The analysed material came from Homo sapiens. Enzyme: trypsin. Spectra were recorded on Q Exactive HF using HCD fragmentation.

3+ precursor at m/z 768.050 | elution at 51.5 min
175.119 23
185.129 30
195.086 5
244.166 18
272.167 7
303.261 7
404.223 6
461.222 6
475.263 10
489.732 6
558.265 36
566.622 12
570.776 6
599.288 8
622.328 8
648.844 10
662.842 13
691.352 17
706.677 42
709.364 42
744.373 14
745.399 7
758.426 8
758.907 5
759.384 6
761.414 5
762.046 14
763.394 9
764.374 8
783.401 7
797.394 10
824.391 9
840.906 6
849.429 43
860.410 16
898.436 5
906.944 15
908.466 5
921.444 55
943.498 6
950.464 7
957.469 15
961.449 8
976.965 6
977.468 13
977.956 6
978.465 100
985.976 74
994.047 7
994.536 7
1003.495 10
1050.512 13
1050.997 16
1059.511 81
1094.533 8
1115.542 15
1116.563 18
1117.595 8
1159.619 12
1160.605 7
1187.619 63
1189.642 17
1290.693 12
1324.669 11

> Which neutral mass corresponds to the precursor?
A neutral mass of 2301.128 Da follows from (m/z − 1.00728) × 3.

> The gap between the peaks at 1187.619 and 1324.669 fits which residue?
Spacing 137.050 -> histidine (H), residue mass 137.059.

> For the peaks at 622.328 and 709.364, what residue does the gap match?
The gap equals 87.036 and corresponds to serine (S), which has a residue mass of 87.032.

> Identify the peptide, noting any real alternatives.
ALFGTDGIRNAAHGPDSFASAAR
Confidence: 99%
Competing matches: none

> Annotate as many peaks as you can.
175.119 (y1); 185.129 (b2); 195.086 (int(HG)); 404.223 (y4); 461.222 (y9++); 475.263 (y5); 489.732 (y10++); 558.265 (y11++); 622.328 (y6); 662.842 (b13++); 691.352 (b14++); 706.677 (y21+++); 709.364 (y7); 744.373 (y22+++); 762.046 (p-H2O+++); 764.374 (y15++); 797.394 (b16++); 824.391 (y8); 840.906 (b17++); 849.429 (y17++); 898.436 (y18-NH3++); 906.944 (y18++); 921.444 (y9); 957.469 (y19++); 976.965 (y20-H2O++); 977.468 (y20-NH3++); 978.465 (y10); 985.976 (y20++); 1050.512 (y21-H2O++); 1050.997 (y21-NH3++); 1059.511 (y21++); 1159.619 (a12); 1187.619 (b12); 1324.669 (b13)